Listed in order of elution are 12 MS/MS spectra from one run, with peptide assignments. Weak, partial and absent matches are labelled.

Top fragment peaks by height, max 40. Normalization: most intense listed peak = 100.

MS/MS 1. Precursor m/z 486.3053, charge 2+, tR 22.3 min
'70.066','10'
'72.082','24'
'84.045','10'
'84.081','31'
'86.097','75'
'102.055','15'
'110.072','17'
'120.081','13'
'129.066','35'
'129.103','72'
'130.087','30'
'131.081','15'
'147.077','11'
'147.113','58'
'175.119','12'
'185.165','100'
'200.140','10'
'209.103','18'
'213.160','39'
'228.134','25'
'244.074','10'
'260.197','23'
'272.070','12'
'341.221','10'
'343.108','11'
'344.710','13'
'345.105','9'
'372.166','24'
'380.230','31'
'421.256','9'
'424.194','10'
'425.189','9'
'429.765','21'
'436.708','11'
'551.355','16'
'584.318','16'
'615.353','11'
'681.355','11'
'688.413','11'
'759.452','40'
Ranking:
1. LVAHYLKK	0.99
Calculated mass: 970.5964 Da; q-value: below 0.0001; Source protein: Ribosomal protein L34 (Esi_0100_0097, D8LCD1); Protein's organism: Ectocarpus siliculosus; Neutral mass: 970.596 Da
Assignments: 147.113 = y1, 551.355 = y4, 688.413 = y5, 344.710 = y5++, 759.452 = y6, 380.230 = y6++, 429.765 = y7++, 213.160 = b2, 421.256 = b4, 584.318 = b5, 129.103 = y1-H2O, 130.087 = y1-NH3, 185.165 = a2, 209.103 = int. AH, 372.166 = int. AHY, 72.082 = Imm-V, 84.081 = Imm-K-NH3, 86.097 = Imm-L/I, 110.072 = Imm-H

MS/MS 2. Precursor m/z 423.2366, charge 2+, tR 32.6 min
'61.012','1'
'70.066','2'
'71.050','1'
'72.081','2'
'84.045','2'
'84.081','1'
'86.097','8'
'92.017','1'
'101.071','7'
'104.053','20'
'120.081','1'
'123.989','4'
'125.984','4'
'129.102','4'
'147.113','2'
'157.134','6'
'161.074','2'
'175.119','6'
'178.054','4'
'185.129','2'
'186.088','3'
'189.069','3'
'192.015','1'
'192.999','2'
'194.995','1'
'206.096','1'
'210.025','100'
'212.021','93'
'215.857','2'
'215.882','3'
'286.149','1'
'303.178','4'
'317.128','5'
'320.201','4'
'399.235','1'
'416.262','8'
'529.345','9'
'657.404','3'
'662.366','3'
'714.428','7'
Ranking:
1. MGQILQR	0.99
Calculated mass: 844.4589 Da; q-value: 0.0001; Source protein: CbbX protein (cbbX, D8LPQ0); Protein's organism: Ectocarpus siliculosus; Neutral mass: 844.459 Da
Assignments: 175.119 = y1, 303.178 = y2, 416.262 = y3, 529.345 = y4, 657.404 = y5, 714.428 = y6, 189.069 = b2, 317.128 = b3, 286.149 = y2-NH3, 399.235 = y3-NH3, 161.074 = a2, 84.045 = Imm-Q-NH3, 86.097 = Imm-L/I, 101.071 = Imm-Q, 104.053 = Imm-M

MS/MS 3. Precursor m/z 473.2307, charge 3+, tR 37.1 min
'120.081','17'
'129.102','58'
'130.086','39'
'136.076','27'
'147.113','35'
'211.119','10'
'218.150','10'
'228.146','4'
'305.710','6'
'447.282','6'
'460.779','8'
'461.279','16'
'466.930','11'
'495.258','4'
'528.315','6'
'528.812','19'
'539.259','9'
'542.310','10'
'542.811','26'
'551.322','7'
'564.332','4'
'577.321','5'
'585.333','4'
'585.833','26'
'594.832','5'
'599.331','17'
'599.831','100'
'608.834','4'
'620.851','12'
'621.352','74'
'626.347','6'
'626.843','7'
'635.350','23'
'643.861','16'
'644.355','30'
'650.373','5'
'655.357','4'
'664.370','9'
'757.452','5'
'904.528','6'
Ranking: unidentified
Neutral mass: 1416.670 Da

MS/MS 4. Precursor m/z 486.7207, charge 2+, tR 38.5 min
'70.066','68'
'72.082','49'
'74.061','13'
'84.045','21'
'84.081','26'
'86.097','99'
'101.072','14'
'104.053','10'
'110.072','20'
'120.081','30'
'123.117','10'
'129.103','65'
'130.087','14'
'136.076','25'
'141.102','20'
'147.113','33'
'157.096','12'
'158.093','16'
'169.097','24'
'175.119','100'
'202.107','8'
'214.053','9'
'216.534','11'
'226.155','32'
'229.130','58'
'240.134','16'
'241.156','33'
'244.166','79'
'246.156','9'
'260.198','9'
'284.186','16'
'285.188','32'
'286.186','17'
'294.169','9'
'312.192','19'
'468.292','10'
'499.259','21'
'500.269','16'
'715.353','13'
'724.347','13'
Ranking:
1. TM[Oxidation]DDSFLK	0.90
Calculated mass: 971.4270 Da; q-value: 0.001; Source protein: ZNF598/HEL2 PAH domain-containing protein (Esi_0638_0005, D7G5E7); Protein's organism: Ectocarpus siliculosus; Neutral mass: 971.427 Da
Assignments: 147.113 = y1, 260.198 = y2, 724.347 = y6, 129.103 = y1-H2O, 130.087 = y1-NH3, 74.061 = a1, 84.081 = Imm-K-NH3, 86.097 = Imm-L/I, 104.053 = Imm-M, 120.081 = Imm-F

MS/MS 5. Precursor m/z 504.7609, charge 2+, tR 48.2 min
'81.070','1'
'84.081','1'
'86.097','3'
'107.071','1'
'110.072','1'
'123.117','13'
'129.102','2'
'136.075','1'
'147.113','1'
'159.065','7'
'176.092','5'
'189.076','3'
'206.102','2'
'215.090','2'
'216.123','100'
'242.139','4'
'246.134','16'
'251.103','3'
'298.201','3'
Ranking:
1. DYLHFVSK	0.60
Neutral mass: 1007.507 Da
Assignments: 147.113 = y1, 129.102 = y1-H2O, 251.103 = a2, 84.081 = Imm-K-NH3, 86.097 = Imm-L/I, 110.072 = Imm-H, 136.075 = Imm-Y

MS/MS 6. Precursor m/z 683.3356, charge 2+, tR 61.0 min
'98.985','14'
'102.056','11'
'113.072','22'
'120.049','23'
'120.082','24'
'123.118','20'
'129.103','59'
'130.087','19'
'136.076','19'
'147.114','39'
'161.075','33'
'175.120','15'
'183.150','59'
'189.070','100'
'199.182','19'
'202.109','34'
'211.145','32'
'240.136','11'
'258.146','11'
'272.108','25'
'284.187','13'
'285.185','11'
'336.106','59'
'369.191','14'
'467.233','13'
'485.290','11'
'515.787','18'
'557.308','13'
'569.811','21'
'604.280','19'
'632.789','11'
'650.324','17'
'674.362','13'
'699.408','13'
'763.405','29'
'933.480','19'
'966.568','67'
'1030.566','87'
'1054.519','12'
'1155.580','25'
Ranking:
1. GMM[Oxidation]PGILNM[Oxidation]LEK	0.90
Calculated mass: 1364.6502 Da; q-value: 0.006; Source protein: ferredoxin--NADP(+) reductase (Esi_0112_0005, D8LCX8); Protein's organism: Ectocarpus siliculosus; Neutral mass: 1364.657 Da
Assignments: 147.114 = y1, 650.324 = y5, 763.405 = y6, 1030.566 = y9, 515.787 = y9++, 189.070 = b2, 336.106 = b3, 129.103 = y1-H2O, 130.087 = y1-NH3, 258.146 = y2-H2O, 699.408 = y6-CH4SO, 966.568 = y9-CH4SO, 272.108 = b3-CH4SO, 161.075 = a2, 102.056 = Imm-E

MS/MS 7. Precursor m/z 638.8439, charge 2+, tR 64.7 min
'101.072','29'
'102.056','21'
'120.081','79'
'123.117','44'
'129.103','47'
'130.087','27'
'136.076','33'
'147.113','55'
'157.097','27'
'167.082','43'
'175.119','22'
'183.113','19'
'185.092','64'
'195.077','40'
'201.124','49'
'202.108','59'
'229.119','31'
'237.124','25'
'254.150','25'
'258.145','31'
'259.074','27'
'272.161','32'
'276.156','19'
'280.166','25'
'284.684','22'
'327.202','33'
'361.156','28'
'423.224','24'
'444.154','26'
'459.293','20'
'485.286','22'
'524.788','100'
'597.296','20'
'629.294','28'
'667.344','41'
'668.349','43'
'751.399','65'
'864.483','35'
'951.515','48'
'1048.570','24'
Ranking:
1. LDPSIYEALQK	0.99
Calculated mass: 1275.6711 Da; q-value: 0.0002; Source protein: RuvB-like helicase (Esi_0026_0117, D8LJM6); Protein's organism: Ectocarpus siliculosus; Neutral mass: 1275.673 Da
Assignments: 147.113 = y1, 459.293 = y4, 751.399 = y6, 864.483 = y7, 951.515 = y8, 1048.570 = y9, 524.788 = y9++, 229.119 = b2, 129.103 = y1-H2O, 130.087 = y1-NH3, 258.145 = y2-NH3, 201.124 = a2, 101.072 = Imm-Q, 102.056 = Imm-E, 136.076 = Imm-Y

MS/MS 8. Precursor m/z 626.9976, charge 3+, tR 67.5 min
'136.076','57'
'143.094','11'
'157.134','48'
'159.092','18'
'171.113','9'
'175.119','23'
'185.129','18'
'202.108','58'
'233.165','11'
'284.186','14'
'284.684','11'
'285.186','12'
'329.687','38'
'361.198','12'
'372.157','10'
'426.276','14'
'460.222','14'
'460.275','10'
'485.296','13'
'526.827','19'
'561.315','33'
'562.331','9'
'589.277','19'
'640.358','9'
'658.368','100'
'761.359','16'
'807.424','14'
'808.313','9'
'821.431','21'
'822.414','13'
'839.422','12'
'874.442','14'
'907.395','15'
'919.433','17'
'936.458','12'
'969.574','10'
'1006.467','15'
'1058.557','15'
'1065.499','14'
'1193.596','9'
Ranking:
1. ALQM[Oxidation]LLKEDYPTVWR	0.99
Calculated mass: 1877.9710 Da; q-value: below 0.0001; Source protein: MscS Mechanosensitive ion channel (Esi_0012_0102, D8LDI5); Protein's organism: Ectocarpus siliculosus; Neutral mass: 1877.971 Da
Assignments: 175.119 = y1, 361.198 = y2, 561.315 = y4, 658.368 = y5, 329.687 = y5++, 821.431 = y6, 936.458 = y7, 1065.499 = y8, 1193.596 = y9, 185.129 = b2, 460.222 = b4, 1058.557 = b9, 640.358 = y5-H2O, 919.433 = y7-NH3, 839.422 = y13-NH3++, 157.134 = a2, 136.076 = Imm-Y, 159.092 = Imm-W

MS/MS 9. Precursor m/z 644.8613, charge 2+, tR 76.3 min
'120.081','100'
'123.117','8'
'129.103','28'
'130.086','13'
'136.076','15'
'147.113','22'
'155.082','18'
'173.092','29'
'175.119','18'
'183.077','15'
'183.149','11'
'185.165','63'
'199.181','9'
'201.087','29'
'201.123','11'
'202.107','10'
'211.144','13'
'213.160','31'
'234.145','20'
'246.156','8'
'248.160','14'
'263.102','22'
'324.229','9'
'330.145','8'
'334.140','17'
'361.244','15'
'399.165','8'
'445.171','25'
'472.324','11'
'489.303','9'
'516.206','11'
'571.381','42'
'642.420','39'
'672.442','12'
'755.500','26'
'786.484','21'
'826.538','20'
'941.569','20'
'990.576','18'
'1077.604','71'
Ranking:
1. EAFDALAPIITK	0.99
Calculated mass: 1287.7075 Da; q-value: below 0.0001; Source protein: 6-phosphogluconate dehydrogenase, decarboxylating (Esi_0159_0020, D7FLC9); Protein's organism: Ectocarpus siliculosus; Neutral mass: 1287.708 Da
Assignments: 147.113 = y1, 248.160 = y2, 361.244 = y3, 571.381 = y5, 642.420 = y6, 755.500 = y7, 826.538 = y8, 941.569 = y9, 201.087 = b2, 129.103 = y1-H2O, 130.086 = y1-NH3, 183.077 = b2-H2O, 330.145 = b3-H2O, 445.171 = b4-H2O, 516.206 = b5-H2O, 173.092 = a2, 183.149 = int. PI-CO, 211.144 = int. PI, 263.102 = int. FD, 324.229 = int. PII, 334.140 = int. AFD, 120.081 = Imm-F
Likely interfering peptide: VLSGFNSLLLAR, charge 2, m/z 645.38; its peaks: 175.119 = y1, 213.160 = b2, 246.156 = y2, 472.324 = y4, 672.442 = y6, 786.484 = y7, 990.576 = y9, 1077.604 = y10

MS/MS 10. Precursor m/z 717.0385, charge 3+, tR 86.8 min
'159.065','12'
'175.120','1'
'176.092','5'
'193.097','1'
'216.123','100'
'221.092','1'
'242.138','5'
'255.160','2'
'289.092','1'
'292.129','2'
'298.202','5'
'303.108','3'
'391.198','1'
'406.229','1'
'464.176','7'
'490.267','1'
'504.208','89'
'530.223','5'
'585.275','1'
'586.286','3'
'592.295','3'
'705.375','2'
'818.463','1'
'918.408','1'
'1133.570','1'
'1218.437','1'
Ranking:
1. GYAVVVVAEGAGEELLGESTAK	0.90
Calculated mass: 2148.0950 Da; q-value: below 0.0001; Source protein: Pyrophosphate-dependent phosphofructose kinase (Esi_0216_0030, D7FRM0); Protein's organism: Ectocarpus siliculosus; Neutral mass: 2148.094 Da
Assignments: 406.229 = y4, 592.295 = y6, 705.375 = y7, 818.463 = y8, 1133.570 = y11, 221.092 = b2, 292.129 = b3, 391.198 = b4, 490.267 = b5, 193.097 = a2

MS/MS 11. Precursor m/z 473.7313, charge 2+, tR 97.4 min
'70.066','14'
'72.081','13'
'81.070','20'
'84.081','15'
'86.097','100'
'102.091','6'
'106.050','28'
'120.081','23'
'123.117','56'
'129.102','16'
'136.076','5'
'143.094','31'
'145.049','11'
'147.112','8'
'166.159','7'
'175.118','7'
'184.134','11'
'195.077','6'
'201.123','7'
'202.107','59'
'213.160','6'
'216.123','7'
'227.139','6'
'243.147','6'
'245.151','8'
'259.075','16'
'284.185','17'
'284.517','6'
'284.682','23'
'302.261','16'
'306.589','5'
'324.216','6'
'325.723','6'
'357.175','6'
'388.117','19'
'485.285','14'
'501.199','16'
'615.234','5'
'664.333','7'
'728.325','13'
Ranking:
1. [Gln->pyro-Glu]-QM[Oxidation]EINLLS	0.99
Calculated mass: 945.4477 Da; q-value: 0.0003; Source protein: ATP synthase subunit delta, chloroplastic (atpD, D1J796); Protein's organism: Ectocarpus siliculosus; Neutral mass: 945.448 Da
Assignments: 106.050 = y1, 259.075 = b2, 388.117 = b3, 501.199 = b4, 615.234 = b5, 728.325 = b6, 201.123 = y2-H2O, 195.077 = b2-CH4SO, 664.333 = b6-CH4SO, 357.175 = int. EIN, 86.097 = Imm-L/I

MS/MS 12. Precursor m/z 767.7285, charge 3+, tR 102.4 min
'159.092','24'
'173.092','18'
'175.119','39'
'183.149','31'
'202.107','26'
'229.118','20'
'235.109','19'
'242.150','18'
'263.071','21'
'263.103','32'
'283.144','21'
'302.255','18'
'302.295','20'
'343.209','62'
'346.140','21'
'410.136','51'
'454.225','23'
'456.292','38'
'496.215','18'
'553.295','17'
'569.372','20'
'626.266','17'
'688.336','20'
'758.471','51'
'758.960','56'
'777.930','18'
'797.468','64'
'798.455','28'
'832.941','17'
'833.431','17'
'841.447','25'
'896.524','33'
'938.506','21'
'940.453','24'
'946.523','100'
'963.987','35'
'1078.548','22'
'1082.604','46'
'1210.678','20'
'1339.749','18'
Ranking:
1. FDM[Oxidation]PLQDVEKWVNNLLPAR	0.99
Calculated mass: 2300.1623 Da; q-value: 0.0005; Source protein: 40S ribosomal protein S15a (Esi_0051_0091, D7G3J4); Protein's organism: Ectocarpus siliculosus; Neutral mass: 2300.164 Da
Assignments: 175.119 = y1, 343.209 = y3, 456.292 = y4, 569.372 = y5, 797.468 = y7, 896.524 = y8, 1082.604 = y9, 1339.749 = y11, 841.447 = y14++, 946.523 = y16++, 263.103 = b2, 410.136 = b3, 832.941 = y14-NH3++, 346.140 = b3-CH4SO, 235.109 = a2, 229.118 = int. VE, 242.150 = int. LQ, 263.071 = int. DM[Oxidation], 553.295 = int. PLQDV, 159.092 = Imm-W

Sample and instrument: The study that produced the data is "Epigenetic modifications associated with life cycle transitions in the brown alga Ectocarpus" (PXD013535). Sample species: Ectocarpus siliculosus. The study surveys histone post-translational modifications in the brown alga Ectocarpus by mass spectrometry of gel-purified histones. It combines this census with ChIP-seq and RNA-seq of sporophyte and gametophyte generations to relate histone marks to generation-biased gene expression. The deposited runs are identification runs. Sample conditions: strain: Ec32; material: histones from isolated nuclei; extract: acid-extracted histones, SDS-PAGE gel band, protease digest. Peptides were generated by digestion with trypsin. Fragmentation was carried out by HCD, with Q Exactive HF-X as the instrument.